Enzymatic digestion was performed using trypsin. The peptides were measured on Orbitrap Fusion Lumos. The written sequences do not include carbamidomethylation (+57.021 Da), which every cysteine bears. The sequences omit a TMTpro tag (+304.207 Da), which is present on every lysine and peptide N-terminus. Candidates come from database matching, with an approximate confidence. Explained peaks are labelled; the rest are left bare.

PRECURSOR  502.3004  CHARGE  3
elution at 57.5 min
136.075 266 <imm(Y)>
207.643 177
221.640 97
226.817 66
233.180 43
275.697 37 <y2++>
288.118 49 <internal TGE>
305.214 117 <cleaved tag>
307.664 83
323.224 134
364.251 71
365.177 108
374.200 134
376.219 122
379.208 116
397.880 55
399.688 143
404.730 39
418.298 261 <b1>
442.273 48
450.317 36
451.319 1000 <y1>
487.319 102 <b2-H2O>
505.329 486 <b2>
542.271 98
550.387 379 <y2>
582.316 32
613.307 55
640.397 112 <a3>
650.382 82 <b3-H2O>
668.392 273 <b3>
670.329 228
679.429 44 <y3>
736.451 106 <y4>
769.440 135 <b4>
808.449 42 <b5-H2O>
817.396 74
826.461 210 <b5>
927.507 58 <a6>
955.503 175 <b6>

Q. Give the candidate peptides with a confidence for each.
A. LSYTGEVK (99%)